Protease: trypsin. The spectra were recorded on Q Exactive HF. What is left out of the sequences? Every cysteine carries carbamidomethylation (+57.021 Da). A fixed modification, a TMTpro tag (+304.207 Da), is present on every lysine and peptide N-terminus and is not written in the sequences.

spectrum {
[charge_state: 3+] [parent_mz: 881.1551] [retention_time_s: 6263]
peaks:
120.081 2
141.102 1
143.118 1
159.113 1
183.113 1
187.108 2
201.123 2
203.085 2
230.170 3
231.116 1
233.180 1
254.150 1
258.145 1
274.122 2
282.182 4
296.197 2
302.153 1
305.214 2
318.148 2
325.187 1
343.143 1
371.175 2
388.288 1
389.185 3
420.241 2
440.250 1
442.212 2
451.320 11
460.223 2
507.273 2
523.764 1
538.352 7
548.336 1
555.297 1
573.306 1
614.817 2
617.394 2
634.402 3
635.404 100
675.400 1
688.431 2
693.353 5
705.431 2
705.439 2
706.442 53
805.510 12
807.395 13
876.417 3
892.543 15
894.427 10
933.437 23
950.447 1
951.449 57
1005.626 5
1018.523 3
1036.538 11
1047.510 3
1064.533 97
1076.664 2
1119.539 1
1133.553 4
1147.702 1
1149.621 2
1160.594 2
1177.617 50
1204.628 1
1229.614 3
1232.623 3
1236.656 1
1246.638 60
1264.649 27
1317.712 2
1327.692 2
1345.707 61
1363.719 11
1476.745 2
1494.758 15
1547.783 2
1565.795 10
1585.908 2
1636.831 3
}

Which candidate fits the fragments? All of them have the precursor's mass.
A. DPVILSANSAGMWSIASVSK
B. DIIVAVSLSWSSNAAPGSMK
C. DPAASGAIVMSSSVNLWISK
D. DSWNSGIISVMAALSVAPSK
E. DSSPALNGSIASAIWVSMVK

D, i.e. DSWNSGIISVMAALSVAPSK.

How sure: confident, 99%
Matched peaks:
451.320 → y(1)
538.352 → y(2)
635.404 → y(3)
706.442 → y(4)
805.510 → y(5)
892.543 → y(6)
1005.626 → y(7)
1076.664 → y(8)
1147.702 → y(9)
420.241 → b(1)
507.273 → b(2)
693.353 → b(3)
807.395 → b(4)
894.427 → b(5)
951.449 → b(6)
1064.533 → b(7)
1177.617 → b(8)
1264.649 → b(9)
1363.719 → b(10)
1494.758 → b(11)
1565.795 → b(12)
1636.831 → b(13)
617.394 → y(3)-H2O
688.431 → y(4)-H2O
876.417 → b(5)-H2O
933.437 → b(6)-H2O
1047.510 → b(7)-NH3
1160.594 → b(8)-NH3
1246.638 → b(9)-H2O
1345.707 → b(10)-H2O
1476.745 → b(11)-H2O
1547.783 → b(12)-H2O
1036.538 → a(7)
1149.621 → a(8)
1236.656 → a(9)
159.113 → int. SV-CO
183.113 → int. IS-H2O
187.108 → int. SV
201.123 → int. IS
203.085 → int. MA
231.116 → int. VM
258.145 → int. SGI
274.122 → int. MAA
302.153 → int. VMA
318.148 → int. SVM
389.185 → int. SVMA
305.214 → cleaved tag